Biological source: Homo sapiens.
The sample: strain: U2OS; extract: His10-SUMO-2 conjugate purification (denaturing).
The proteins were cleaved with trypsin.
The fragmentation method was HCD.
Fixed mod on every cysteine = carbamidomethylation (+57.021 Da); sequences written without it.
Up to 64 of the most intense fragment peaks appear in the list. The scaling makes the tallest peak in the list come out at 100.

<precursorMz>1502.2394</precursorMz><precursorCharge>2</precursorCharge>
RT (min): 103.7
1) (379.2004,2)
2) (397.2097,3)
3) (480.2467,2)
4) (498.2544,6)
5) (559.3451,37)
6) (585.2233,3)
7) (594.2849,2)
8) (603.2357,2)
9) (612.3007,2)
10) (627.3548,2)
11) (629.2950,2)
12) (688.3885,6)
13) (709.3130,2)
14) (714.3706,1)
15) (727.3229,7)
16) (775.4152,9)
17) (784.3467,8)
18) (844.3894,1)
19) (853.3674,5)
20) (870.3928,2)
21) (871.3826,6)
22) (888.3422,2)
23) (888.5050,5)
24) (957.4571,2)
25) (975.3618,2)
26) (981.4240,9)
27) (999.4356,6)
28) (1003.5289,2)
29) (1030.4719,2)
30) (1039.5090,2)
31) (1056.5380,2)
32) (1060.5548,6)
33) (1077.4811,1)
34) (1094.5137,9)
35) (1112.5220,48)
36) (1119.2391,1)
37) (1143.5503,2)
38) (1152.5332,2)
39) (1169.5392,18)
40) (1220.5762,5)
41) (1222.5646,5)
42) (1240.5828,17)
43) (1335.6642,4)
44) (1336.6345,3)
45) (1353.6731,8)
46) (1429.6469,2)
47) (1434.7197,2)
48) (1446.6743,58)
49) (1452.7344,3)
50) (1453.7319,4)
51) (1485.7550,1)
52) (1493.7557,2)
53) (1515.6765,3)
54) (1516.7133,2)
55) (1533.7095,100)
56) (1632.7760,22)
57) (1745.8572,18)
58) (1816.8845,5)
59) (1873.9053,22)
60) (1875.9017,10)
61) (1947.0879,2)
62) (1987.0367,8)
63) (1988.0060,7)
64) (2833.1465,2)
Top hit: QVSVTNDGSQLGALVSPECGDLSEPTTLK selected as M+1
Confidence in the match: strong
Calculated monoisotopic mass: 3001.4550 Da | Species: Homo sapiens | Order taken from the database: Q1-Q10, P17-E18, P25-K29
Marked peaks: b4-NH3 397.2097; b5-NH3 498.2544; y5 559.3451; b6-NH3 612.3007; y6 688.3885; b7-NH3 727.3229; y7 775.4152; b8-NH3 784.3467; b9-H2O 870.3928; b9-NH3 871.3826; y8 888.5050; b10-NH3 999.4356; y9 1003.5289; y10 1060.5548; b11-NH3 1112.5220; b12-NH3 1169.5392; y11 1220.5762; b13-NH3 1240.5828; y26-H2O^2 1335.6642; b14-NH3 1353.6731; y13-NH3 1429.6469; y13 1446.6743; b15-NH3 1452.7344; b15-NH3 iso1 1453.7319; y14-H2O 1515.6765; y14 1533.7095; y15 1632.7760; y16 1745.8572; y17 1816.8845; y18 1873.9053; y19 1987.0367